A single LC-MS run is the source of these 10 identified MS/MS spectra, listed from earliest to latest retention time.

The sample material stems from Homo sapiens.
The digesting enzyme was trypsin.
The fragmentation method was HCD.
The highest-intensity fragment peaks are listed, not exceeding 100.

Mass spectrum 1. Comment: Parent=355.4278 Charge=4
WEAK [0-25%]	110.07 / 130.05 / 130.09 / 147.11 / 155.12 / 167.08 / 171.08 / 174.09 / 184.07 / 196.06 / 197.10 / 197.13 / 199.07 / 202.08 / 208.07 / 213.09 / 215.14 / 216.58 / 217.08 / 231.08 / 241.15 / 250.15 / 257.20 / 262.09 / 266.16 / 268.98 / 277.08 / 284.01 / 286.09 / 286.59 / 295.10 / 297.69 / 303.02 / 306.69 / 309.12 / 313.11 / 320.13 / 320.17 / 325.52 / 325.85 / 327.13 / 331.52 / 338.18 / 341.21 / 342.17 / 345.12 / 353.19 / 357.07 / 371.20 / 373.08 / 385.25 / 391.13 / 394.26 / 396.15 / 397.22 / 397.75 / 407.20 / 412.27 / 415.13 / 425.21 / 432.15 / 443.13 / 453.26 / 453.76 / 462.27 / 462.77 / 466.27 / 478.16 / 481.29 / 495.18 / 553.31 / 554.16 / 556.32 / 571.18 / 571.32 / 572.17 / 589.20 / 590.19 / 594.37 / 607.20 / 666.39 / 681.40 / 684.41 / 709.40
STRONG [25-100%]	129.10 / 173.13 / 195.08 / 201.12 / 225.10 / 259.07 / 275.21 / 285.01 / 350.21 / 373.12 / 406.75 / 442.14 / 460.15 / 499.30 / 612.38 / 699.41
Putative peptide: EM[+15.9949]NSELSLSHKK
Confidence in the match: almost certain, 99%
Could also be: none
Elemental formula: C58H99N17O22S | Theoretical neutral mass: 1417.6871 Da | Matched intensity: 69%
Peak identities:
- y1, 147.11
- y2, 275.21
- y3, 412.27
- y4, 499.30
- y4(2+), 250.15
- y5, 612.38
- y5(2+), 306.69
- y6, 699.41
- y6(2+), 350.21
- y7(2+), 406.75
- b2, 277.08
- b3, 391.13
- b4, 478.16
- b5, 607.20
- y1-H2O, 129.10
- y1-NH3, 130.09
- y2-H2O, 257.20
- y3-H2O, 394.26
- y4-H2O, 481.29
- y4-H2O(2+), 241.15
- y5-H2O, 594.37
- y5-H2O(2+), 297.69
- y6-H2O, 681.40
- y6-H2O(2+), 341.21
- y7-H2O(2+), 397.75
- y8-H2O(2+), 462.27
- b2-CH4SO, 213.09
- b2-H2O, 259.07
- b3-CH4SO, 327.13
- b3-H2O, 373.12
- b4-H2O, 460.15
- b5-H2O, 589.20
- int LS-CO, 173.13
- int NS-CO, 174.09
- int NS-H2O, 184.07
- int SH-CO, 197.10
- int SE-H2O, 199.07
- int LS, 201.12
- int NS, 202.08
- int SE, 217.08
- int SH, 225.10
- int M[+15.9949]N, 262.09
- int HK, 266.16
- int LSH-H2O, 320.17
- int LSH, 338.18
- int SHK, 353.19
- int SLSH, 425.21
- int LSHK, 466.27
- imm H, 110.07
- y8-H2O(2+) isotope, 462.77

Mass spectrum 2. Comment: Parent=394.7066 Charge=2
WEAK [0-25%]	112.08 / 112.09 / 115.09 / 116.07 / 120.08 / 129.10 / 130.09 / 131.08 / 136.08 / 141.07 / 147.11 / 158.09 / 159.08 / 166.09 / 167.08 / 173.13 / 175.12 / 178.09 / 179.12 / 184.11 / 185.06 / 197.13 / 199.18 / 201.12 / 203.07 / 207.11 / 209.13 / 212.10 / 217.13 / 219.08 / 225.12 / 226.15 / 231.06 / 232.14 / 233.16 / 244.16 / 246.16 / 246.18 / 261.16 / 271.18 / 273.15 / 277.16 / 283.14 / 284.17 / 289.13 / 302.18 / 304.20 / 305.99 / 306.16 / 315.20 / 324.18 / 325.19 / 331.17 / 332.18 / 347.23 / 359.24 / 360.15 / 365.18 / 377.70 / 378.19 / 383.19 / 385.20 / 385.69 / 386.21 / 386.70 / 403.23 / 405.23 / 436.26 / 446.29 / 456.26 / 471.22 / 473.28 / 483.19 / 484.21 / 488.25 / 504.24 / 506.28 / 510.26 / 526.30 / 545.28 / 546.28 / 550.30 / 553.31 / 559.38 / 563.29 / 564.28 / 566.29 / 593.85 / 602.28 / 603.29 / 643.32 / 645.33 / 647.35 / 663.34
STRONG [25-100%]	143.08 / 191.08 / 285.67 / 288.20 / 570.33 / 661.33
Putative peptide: SMPNLAR
Confidence in the match: almost certain, 98%
Could also be: none
Elemental formula: C32H57N11O10S | Theoretical neutral mass: 787.4011 Da | Matched intensity: 37% | Protein's organism: Homo sapiens
Peak identities:
- y1, 175.12
- y2, 246.16
- y3, 359.24
- y4, 473.28
- y5, 570.33
- y5(2+), 285.67
- b2, 219.08
- y1-NH3, 158.09
- y4-NH3, 456.26
- y5-NH3, 553.31
- y5-NH3(2+), 277.16
- a2, 191.08
- int PNL, 325.19
- imm R-NH3, 112.09

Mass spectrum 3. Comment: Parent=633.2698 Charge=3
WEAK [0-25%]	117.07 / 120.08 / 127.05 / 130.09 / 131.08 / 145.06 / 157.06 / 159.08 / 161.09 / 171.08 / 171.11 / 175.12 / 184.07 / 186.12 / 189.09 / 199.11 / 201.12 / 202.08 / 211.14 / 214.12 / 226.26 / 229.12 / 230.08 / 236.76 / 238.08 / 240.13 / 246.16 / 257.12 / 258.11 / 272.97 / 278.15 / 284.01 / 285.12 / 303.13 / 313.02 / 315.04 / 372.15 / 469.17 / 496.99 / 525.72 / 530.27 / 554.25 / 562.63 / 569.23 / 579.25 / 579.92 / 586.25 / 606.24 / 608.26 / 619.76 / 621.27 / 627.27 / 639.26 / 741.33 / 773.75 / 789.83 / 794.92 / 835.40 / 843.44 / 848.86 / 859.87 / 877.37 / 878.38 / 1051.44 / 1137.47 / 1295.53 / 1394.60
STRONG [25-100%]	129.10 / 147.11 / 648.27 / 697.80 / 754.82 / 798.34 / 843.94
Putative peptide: GSGTSNVGTSGDHDNSFMK
Confidence in the match: almost certain, 99%
Could also be: none
Elemental formula: C75H116N24O32S | Theoretical neutral mass: 1896.7908 Da | Matched intensity: 67%
Peak identities:
- y1, 147.11
- y2, 278.15
- y6, 741.33
- y7, 878.38
- y9(2+), 525.72
- y10, 1137.47
- y10(2+), 569.23
- y11(2+), 619.76
- y12, 1295.53
- y12(2+), 648.27
- y13, 1394.60
- y13(2+), 697.80
- y14(2+), 754.82
- y15(2+), 798.34
- y16(2+), 848.86
- y17(2+), 877.37
- b2, 145.06
- b3, 202.08
- b4, 303.13
- y1-H2O, 129.10
- y1-NH3, 130.09
- y12-H2O(2+), 639.26
- y15-NH3(2+), 789.83
- b2-H2O, 127.05
- b3-H2O, 184.07
- b4-H2O, 285.12
- b5-H2O, 372.15
- a2, 117.07
- precursor-H2O(3+), 627.27
- int GT-CO, 131.08
- int GT, 159.08
- int TS-CO, 161.09
- int TS-H2O, 171.08
- int NV-CO, 186.12
- int TS, 189.09
- int NV, 214.12
- int DN, 230.08
- imm F, 120.08

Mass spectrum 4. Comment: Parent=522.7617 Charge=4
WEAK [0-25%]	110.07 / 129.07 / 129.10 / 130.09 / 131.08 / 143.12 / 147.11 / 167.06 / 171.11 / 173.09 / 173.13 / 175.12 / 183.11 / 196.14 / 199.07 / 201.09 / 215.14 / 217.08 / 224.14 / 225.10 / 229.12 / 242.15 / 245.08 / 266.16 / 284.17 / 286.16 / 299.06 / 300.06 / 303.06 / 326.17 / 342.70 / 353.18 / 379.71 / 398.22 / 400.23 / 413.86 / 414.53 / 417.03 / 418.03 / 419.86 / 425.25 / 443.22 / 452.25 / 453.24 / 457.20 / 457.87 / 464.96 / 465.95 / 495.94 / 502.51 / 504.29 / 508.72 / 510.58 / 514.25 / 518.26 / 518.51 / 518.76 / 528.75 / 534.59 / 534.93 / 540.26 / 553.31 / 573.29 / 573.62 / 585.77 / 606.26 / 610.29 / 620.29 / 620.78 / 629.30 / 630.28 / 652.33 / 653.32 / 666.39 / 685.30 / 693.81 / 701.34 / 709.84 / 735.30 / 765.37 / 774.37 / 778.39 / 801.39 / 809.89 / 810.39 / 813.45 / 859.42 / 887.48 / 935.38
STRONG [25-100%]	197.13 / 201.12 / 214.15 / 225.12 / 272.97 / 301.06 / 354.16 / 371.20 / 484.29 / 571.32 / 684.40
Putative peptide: QIEVAEKEM[+15.9949]NSELSLSHK
Confidence in the match: almost certain, 99%
Could also be: none
Elemental formula: C87H146N24O33S | Theoretical neutral mass: 2087.0205 Da | Matched intensity: 66%
Peak identities:
- y1, 147.11
- y2, 284.17
- y3, 371.20
- y4, 484.29
- y5, 571.32
- y5(2+), 286.16
- y6, 684.40
- y6(2+), 342.70
- y7, 813.45
- y12(2+), 709.84
- y13(2+), 774.37
- y14(2+), 809.89
- y14(3+), 540.26
- y15(3+), 573.29
- b2, 242.15
- b15(2+), 859.42
- y1-H2O, 129.10
- y1-NH3, 130.09
- y2-H2O, 266.16
- y5-H2O, 553.31
- y6-H2O, 666.39
- y7-H2O(2+), 398.22
- y12-NH3(2+), 701.34
- y13-H2O(2+), 765.37
- b2-H2O, 224.14
- b2-NH3, 225.12
- b3-H2O, 353.18
- b3-NH3, 354.16
- b4-H2O, 452.25
- b4-NH3, 453.24
- b6-H2O, 652.33
- b6-NH3, 653.32
- b9-H2O(2+), 528.75
- b10-H2O(2+), 585.77
- b11-H2O(2+), 629.30
- b12-H2O(2+), 693.81
- a2, 214.15
- precursor-H2O(4+), 518.26
- precursor-NH3(4+), 518.51
- int VA-CO, 143.12
- int VA, 171.11
- int AE-CO, 173.09
- int LS-CO, 173.13
- int LS-H2O, 183.11
- int SE-H2O, 199.07
- int AE, 201.09
- int LS, 201.12
- int SE, 217.08
- int SH, 225.10
- int EV, 229.12
- imm H, 110.07
- precursor-NH3(4+) isotope, 518.76
- y14(2+) isotope, 810.39

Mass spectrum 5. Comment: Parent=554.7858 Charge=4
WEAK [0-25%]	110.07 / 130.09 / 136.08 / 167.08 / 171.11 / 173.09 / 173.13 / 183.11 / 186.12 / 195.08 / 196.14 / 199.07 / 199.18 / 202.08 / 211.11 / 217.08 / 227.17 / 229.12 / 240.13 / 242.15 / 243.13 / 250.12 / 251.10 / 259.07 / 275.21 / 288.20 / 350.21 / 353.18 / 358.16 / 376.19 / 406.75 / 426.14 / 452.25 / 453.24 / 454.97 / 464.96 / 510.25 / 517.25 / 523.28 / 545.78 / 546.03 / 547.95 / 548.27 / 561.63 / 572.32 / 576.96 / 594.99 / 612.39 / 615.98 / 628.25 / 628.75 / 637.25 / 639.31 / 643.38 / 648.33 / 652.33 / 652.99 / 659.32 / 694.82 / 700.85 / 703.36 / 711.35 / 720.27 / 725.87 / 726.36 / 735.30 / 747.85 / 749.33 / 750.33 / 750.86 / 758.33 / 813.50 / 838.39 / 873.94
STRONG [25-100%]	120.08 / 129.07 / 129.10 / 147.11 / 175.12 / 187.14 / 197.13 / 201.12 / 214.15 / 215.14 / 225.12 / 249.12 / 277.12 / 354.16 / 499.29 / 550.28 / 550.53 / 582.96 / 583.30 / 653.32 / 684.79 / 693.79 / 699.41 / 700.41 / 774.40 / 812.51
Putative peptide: QIEVAEKEM[+15.9949]NSELSLSHKK
Confidence in the match: almost certain, 99%
Could also be: none
Elemental formula: C93H158N26O34S | Theoretical neutral mass: 2215.1154 Da | Matched intensity: 40%
Peak identities:
- y1, 147.11
- y2, 275.21
- y4, 499.29
- y5, 612.39
- y6, 699.41
- y6(2+), 350.21
- y7, 812.51
- y7(2+), 406.75
- y15(2+), 873.94
- y15(3+), 582.96
- y16(3+), 615.98
- b2, 242.15
- y1-H2O, 129.10
- y1-NH3, 130.09
- y12-H2O(2+), 700.85
- b2-NH3, 225.12
- b3-H2O, 353.18
- b3-NH3, 354.16
- b4-H2O, 452.25
- b4-NH3, 453.24
- b5-H2O, 523.28
- b6-H2O, 652.33
- a2, 214.15
- precursor-H2O(4+), 550.28
- precursor-NH3(4+), 550.53
- imm H, 110.07
- y15(3+) isotope, 583.30

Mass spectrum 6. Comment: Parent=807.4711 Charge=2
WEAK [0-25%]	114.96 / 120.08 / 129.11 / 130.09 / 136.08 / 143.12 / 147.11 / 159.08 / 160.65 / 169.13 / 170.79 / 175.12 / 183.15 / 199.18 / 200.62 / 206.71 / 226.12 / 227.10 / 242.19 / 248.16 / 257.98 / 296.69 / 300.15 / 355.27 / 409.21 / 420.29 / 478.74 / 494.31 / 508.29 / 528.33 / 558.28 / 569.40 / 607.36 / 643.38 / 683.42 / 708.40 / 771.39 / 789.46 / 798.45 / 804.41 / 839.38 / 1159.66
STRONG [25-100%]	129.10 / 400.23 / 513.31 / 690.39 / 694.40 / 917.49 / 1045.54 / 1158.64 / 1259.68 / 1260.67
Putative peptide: LLKTIQLNEEALTK
Confidence in the match: highly likely, 90%
Could also be: none
Elemental formula: C72H128N18O23 | Theoretical neutral mass: 1612.9400 Da | Matched intensity: 42%
Peak identities:
- y1, 147.11
- y2, 248.16
- y7, 804.41
- y8, 917.49
- y9, 1045.54
- y10, 1158.64
- y11, 1259.68
- y12(2+), 694.40
- b3, 355.27
- b5, 569.40
- y1-H2O, 129.10
- y1-NH3, 130.09
- a2, 199.18

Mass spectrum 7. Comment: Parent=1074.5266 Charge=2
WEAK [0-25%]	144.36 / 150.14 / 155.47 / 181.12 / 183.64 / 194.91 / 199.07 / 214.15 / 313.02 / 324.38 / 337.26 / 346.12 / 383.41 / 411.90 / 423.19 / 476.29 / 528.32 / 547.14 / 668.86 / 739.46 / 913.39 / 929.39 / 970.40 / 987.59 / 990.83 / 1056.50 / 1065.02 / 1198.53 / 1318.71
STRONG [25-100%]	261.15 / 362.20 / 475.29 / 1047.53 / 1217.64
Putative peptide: QLSEEQNTGISQDEILTNK with an M+1 precursor
Confidence in the match: highly likely, 90%
Could also be: none
Elemental formula: C88H147N25O37 | Theoretical neutral mass: 2146.0390 Da | Matched intensity: 60%
Peak identities:
- y2, 261.15
- y3, 362.20
- y4, 475.29
- y9, 1047.53
- y11, 1217.64
- y12, 1318.71
- b8-NH3, 913.39
- b9-NH3, 970.40
- a2, 214.15
- precursor-H2O(2+), 1065.02
- int SEE, 346.12

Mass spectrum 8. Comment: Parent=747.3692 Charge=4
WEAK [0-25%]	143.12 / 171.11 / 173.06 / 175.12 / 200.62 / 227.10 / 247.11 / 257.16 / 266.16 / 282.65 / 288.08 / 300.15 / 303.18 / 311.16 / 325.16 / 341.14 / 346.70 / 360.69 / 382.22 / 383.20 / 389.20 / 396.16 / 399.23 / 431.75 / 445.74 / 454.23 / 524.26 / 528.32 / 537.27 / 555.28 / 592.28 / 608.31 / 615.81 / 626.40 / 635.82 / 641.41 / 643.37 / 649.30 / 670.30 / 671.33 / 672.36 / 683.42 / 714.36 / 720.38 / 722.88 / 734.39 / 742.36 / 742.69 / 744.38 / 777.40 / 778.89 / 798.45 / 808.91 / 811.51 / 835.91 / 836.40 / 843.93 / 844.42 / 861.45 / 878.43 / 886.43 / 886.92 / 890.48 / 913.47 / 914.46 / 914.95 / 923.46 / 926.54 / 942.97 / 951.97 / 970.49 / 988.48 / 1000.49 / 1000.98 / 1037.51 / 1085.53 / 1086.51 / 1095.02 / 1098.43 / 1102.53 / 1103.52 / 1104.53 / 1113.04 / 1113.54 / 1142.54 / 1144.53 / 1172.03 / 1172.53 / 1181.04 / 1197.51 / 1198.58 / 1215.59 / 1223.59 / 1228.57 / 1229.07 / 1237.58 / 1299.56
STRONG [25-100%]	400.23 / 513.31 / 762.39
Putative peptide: KHGSNPVGLPENLTNGASAGNGDDGLIPQR with an M+1 precursor
Confidence in the match: highly likely, 90%
Could also be: none
Elemental formula: C124H201N41O45 | Theoretical neutral mass: 2984.4700 Da | Matched intensity: 53%
Peak identities:
- y1, 175.12
- y2, 303.18
- y3, 400.23
- y3(2+), 200.62
- y4, 513.31
- y4(2+), 257.16
- y5, 626.40
- y6, 683.42
- y8, 913.47
- y9, 970.49
- y18(2+), 878.43
- b2, 266.16
- b5, 524.26
- b6(2+), 311.16
- b7, 720.38
- b7(2+), 360.69
- b8, 777.40
- b8(2+), 389.20
- b9, 890.48
- b9(2+), 445.74
- b12(2+), 615.81
- b13(2+), 672.36
- b14(2+), 722.88
- b17(2+), 843.93
- y3-H2O, 382.22
- y3-NH3, 383.20
- b14-NH3(2+), 714.36
- b25-NH3(2+), 1172.03
- b26-NH3(2+), 1228.57
- int GL-CO, 143.12
- int GL, 171.11
- int GD, 173.06
- int PE, 227.10
- int GDD, 288.08
- int PEN, 341.14
- int HGSN, 396.16
- int DGLI, 399.23
- int LPEN, 454.23
- b25-NH3(2+) isotope, 1172.53
- b26-NH3(2+) isotope, 1229.07

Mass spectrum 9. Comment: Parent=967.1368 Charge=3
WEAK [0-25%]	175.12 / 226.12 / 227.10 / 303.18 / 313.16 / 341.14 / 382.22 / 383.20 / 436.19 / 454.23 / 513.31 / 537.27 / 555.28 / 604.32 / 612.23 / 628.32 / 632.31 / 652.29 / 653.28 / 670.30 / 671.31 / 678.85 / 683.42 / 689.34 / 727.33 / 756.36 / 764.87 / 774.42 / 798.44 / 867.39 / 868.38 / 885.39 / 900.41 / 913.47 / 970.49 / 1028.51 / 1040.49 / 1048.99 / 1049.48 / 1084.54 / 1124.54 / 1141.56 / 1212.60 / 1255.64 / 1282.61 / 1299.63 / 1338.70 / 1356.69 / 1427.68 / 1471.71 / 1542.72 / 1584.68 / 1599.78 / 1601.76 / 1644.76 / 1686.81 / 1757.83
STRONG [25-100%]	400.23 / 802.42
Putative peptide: [+42.0106]-HGSNPVGLPENLTNGASAGNGDDGLIPQR
Confidence in the match: highly likely, 90%
Could also be: none
Elemental formula: C120H191N39O45 | Theoretical neutral mass: 2898.3856 Da | Matched intensity: 52%
Peak identities:
- y1, 175.12
- y2, 303.18
- y3, 400.23
- y4, 513.31
- y6, 683.42
- y7, 798.44
- y8, 913.47
- y9, 970.49
- y10, 1084.54
- y11, 1141.56
- y12, 1212.60
- y13, 1299.63
- y15, 1427.68
- y3-H2O, 382.22
- y3-NH3, 383.20
- y11-NH3, 1124.54
- b15-H2O(2+), 756.36
- int PQ, 226.12
- int PE, 227.10
- int PEN, 341.14
- int LPEN, 454.23

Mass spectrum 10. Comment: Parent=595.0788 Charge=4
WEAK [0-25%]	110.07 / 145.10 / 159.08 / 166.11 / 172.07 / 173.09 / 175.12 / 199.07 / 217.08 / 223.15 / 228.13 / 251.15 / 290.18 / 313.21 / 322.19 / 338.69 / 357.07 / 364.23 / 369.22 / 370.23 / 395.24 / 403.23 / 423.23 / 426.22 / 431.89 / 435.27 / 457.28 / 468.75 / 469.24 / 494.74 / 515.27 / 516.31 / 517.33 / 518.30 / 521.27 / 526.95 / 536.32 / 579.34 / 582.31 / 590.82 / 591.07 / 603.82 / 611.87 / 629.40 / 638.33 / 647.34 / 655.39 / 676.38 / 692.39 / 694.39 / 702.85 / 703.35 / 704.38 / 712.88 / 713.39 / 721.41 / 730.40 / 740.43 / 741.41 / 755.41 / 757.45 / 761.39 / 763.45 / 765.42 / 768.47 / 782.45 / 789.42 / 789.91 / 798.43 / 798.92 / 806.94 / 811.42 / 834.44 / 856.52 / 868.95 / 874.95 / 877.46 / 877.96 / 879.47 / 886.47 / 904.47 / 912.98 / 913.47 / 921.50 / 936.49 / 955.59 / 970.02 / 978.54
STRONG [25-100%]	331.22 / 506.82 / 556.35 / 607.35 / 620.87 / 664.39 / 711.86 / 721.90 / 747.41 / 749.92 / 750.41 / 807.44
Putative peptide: TALHLASANGNSEVVQLLLDRR
Confidence in the match: almost certain, 99%
Could also be: none
Elemental formula: C101H173N33O33 | Theoretical neutral mass: 2376.2874 Da | Matched intensity: 70%
Peak identities:
- y1, 175.12
- y2, 331.22
- y2(2+), 166.11
- y7(2+), 457.28
- y8(2+), 506.82
- y9(2+), 556.35
- y10(2+), 620.87
- y11(2+), 664.39
- y12(2+), 721.41
- y13(2+), 749.92
- y14(2+), 806.94
- b2, 173.09
- b4, 423.23
- b5, 536.32
- b6, 607.35
- b7, 694.39
- b8, 765.42
- b9, 879.47
- b10, 936.49
- b10(2+), 468.75
- y2-H2O, 313.21
- y5-NH3, 655.39
- y6-NH3, 768.47
- y10-H2O(2+), 611.87
- y13-NH3(2+), 741.41
- y14-NH3(2+), 798.43
- y16-NH3(2+), 877.46
- y17-NH3(2+), 912.98
- b7-H2O, 676.38
- b7-H2O(2+), 338.69
- b8-H2O, 747.41
- a2, 145.10
- a4, 395.24
- precursor-NH3(4+), 590.82
- int AS, 159.08
- int NG, 172.07
- int SE-H2O, 199.07
- int SE, 217.08
- int LH-CO, 223.15
- int VQ, 228.13
- int LH, 251.15
- int ALH, 322.19
- int LHL, 364.23
- int ALHL, 435.27
- imm H, 110.07
- precursor-NH3(4+) isotope, 591.07
- y12(2+) isotope, 721.90
- y13(2+) isotope, 750.41
- y14-NH3(2+) isotope, 798.92
- y14(2+) isotope, 807.44
- y16-NH3(2+) isotope, 877.96